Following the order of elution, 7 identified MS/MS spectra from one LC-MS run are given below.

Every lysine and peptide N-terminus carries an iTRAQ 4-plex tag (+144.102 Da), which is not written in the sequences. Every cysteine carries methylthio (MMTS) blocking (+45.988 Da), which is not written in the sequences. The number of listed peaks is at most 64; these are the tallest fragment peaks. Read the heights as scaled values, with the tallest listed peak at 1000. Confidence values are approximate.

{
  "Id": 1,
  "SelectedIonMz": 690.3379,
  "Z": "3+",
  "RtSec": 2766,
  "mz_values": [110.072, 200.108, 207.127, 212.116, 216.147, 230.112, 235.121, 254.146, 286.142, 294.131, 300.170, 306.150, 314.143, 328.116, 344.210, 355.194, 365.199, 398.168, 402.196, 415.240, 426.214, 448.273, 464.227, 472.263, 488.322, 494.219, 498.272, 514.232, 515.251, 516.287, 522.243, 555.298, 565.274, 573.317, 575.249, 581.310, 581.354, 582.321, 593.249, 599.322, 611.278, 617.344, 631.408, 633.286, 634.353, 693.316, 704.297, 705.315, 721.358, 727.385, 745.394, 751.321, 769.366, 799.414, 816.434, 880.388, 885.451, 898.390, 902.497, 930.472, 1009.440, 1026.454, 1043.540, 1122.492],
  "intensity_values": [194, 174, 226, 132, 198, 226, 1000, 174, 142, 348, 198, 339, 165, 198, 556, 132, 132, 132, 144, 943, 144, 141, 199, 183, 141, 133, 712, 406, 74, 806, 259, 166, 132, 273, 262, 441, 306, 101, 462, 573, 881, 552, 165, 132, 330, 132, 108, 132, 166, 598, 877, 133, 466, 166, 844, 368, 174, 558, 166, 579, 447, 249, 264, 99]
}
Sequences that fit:
1. AQATTQANIQESAPHAGTE - very high, 99%
Matched intensity: 62%
Protein match: APC family permease (DN052_10445, A0A2W1KEQ1)
Ion assignments:
ion	m/z
int. PH	235.121
b3	415.240
y6	611.278
b6	745.394
b7	816.434
b4	516.287
b4-H2O	498.272
b6-H2O	727.385
b8	930.472
b5-H2O	599.322
y9	898.390
b2	344.210
b5	617.344
y10-NH3	1009.440
y5	514.232
y9-H2O	880.388
b9	1043.540
y10	1026.454
int. TQ	230.112
int. PHAGT	464.227
b1	216.147
Imm-H	110.072
b7-NH3	799.414
int. QAN	314.143
int. QATT	402.196
y11-NH3	1122.492

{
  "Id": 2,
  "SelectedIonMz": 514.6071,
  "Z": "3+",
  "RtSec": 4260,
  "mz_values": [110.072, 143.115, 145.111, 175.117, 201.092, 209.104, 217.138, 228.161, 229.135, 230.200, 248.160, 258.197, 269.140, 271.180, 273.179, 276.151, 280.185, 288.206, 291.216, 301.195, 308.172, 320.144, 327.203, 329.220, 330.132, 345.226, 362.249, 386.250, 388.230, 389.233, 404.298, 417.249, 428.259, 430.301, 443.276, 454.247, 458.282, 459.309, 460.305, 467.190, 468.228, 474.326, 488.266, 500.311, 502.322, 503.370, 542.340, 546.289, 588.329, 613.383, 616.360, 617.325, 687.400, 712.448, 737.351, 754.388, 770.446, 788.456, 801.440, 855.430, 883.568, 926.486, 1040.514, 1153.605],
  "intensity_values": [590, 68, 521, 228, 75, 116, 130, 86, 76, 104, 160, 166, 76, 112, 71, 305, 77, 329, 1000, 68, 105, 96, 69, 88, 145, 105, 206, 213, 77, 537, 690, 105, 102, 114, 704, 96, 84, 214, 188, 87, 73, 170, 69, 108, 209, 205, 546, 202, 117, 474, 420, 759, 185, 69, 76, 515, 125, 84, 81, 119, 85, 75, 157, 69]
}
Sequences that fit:
1. MLINATHAEELR - very high, 99%
Matched intensity: 47%
Ion assignments:
ion	m/z
y5	617.325
Imm-H	110.072
b2	389.233
whole tag	145.111
y6	754.388
b4	616.360
y2	288.206
b1	276.151
y1	175.117
b3	502.322
y4	546.289
b5	687.400
a3	474.326
y9	1040.514
int. AEE	330.132
b6-H2O	770.446
y7	855.430
int. HA	209.104
y2-NH3	271.180
y3	417.249
b7-H2O 2+	454.247
int. HAEE	467.190
b6	788.456
y6-NH3	737.351
y8	926.486
y10	1153.605

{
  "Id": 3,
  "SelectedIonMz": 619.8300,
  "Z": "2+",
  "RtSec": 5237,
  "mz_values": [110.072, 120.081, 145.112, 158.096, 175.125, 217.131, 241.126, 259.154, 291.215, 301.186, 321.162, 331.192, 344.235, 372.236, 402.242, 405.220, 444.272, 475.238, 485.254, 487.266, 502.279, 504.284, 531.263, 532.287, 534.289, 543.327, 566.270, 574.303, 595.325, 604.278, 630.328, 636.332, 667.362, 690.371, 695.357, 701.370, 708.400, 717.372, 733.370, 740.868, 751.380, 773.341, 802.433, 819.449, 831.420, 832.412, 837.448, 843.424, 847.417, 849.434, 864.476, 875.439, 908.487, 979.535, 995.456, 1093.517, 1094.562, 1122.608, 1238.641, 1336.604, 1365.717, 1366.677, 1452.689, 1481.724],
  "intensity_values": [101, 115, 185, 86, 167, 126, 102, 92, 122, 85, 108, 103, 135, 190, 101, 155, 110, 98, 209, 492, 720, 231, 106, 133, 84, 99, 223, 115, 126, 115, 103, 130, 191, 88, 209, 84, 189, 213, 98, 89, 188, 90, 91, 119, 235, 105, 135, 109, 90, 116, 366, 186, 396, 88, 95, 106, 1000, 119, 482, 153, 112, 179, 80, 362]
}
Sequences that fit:
1. WAELGTVYR - high, 90%
Matched intensity: 12%
Protein match: Threonine--tRNA ligase (thrS, B5EN57)
Ion assignments:
ion	m/z
y8	908.487
y6	708.400
y7	837.448
y5	595.325
y7-H2O	819.449
b3	531.263
b1	331.192
b6	802.433
b5	701.370

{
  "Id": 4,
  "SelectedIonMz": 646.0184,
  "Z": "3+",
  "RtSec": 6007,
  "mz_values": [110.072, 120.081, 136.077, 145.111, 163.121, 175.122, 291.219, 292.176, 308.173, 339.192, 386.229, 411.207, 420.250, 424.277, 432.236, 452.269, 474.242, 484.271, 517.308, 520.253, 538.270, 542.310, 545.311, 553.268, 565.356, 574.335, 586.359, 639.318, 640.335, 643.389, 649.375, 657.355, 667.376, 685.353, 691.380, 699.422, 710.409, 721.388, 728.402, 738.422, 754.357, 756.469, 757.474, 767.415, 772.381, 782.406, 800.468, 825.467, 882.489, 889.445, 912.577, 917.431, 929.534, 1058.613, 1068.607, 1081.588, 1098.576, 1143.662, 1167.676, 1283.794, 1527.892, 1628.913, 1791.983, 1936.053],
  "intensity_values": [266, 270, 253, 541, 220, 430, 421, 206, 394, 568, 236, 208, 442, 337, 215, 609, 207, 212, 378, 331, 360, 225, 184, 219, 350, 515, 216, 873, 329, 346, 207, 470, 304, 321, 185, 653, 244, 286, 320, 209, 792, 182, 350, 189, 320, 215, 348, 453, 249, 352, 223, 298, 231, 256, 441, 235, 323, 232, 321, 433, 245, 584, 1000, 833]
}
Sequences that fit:
1. GHLLWSPSNTGPLAVSR - high, 90%
Matched intensity: 30%
Protein match: Glycosyltransferase family 1 protein (DN052_13145, A0A2W1KFA9)
Ion assignments:
ion	m/z
b11-NH3 2+	639.318
parent	1936.053
y7	699.422
b3	452.269
b2	339.192
whole tag	145.111
y1	175.122
b4	565.356
y8	800.468
a3	424.277
parent-NH3 3+	640.335
y11	1098.576
Imm-H	110.072
y11-NH3	1081.588

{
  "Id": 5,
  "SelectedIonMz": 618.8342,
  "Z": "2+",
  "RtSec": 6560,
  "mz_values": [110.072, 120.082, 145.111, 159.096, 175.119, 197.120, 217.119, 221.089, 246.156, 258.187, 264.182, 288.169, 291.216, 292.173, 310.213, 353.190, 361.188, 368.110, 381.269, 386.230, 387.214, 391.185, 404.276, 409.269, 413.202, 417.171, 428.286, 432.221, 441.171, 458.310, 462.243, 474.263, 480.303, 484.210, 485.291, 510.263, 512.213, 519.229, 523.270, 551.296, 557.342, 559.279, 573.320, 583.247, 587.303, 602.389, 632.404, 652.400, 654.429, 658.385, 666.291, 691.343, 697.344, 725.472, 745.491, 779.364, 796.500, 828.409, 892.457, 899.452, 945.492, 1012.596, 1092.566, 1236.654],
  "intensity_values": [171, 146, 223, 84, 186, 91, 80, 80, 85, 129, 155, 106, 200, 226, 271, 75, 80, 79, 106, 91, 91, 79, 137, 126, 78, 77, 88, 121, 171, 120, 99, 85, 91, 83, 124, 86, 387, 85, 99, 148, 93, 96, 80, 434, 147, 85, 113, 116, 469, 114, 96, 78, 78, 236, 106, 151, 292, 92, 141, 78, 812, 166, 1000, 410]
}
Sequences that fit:
1. FCAAPVLVAR - very high, 99%
Matched intensity: 44%
Protein match: Arginine biosynthesis bifunctional protein ArgJ (argJ, A0A2W1KJW1)
Ion assignments:
ion	m/z
y9	945.492
y6	654.429
b4	583.247
b3	512.213
y8	796.500
int. PVL	310.213
y7	725.472
b1	292.173
whole tag	145.111
y1	175.119
b2	441.171
a1	264.182
b6	779.364
Imm-F	120.082
b7	892.457
y4	458.310
y2	246.156
a3	484.210

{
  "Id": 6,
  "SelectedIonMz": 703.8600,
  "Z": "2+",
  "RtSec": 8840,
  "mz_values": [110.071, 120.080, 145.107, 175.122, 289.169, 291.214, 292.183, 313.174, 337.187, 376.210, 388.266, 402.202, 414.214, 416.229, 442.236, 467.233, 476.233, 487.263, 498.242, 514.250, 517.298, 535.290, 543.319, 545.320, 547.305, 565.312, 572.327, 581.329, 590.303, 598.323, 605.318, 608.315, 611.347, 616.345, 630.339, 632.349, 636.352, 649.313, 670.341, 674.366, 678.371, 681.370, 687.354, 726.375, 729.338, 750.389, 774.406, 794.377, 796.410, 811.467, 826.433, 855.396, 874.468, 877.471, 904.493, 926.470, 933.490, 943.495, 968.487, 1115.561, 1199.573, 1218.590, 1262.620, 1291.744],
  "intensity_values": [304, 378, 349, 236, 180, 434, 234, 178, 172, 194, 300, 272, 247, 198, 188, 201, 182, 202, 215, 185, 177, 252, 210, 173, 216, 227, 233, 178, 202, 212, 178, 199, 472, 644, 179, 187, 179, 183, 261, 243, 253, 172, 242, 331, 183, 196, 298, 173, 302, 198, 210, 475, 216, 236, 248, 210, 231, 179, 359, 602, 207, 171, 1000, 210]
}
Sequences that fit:
1. FFIEDFAAFR - very high, 99%
Matched intensity: 20%
Protein match: Ferritin-like domain-containing protein (DN052_00500, A0A2W1KQP3)
Ion assignments:
ion	m/z
y9	1115.561
y7	855.396
Imm-F	120.080
y8	968.487
y6	726.375
b5	796.410
y1	175.122
b1	292.183
y8-NH3 2+	476.233
b4	681.370

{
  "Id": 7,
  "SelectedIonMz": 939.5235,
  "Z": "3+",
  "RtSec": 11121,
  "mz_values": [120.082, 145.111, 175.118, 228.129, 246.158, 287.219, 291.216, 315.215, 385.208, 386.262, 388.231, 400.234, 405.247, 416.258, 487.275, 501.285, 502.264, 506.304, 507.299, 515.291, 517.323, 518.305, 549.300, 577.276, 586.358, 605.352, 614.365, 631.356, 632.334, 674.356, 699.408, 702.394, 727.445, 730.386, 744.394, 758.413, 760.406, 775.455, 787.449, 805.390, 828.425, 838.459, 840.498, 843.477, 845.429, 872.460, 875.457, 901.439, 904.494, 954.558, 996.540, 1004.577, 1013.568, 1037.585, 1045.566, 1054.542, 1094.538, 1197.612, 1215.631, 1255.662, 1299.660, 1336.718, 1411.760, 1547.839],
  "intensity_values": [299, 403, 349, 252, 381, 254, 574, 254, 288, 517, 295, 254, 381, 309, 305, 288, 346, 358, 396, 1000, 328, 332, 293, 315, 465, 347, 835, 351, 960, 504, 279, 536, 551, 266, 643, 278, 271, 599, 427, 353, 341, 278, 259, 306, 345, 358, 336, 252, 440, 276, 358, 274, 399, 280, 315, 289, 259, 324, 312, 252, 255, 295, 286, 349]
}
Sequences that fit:
1. GIAEVLLNLGYAVSGSDLRPGNSTLR - high, 90%
Matched intensity: 29%
Protein match: UDP-N-acetylmuramate--L-alanine ligase (murC, B5ELC2)
Ion assignments:
ion	m/z
b4	515.291
b5	614.365
y7	744.394
b6	727.445
y9	1013.568
y9 2+	507.299
y9-NH3	996.540
y1	175.118
y17 2+	875.457
y11-H2O	1197.612
y20 2+	1045.566
y11	1215.631
b8	954.558
a2	287.219
b2	315.215
y12-NH3	1255.662

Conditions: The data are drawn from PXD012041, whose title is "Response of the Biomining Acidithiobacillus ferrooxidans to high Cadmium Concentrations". Organism(s): Acidithiobacillus ferrooxidans ATCC 53993. Proteins were cut into peptides with trypsin. Acquisition was done on TripleTOF 5600.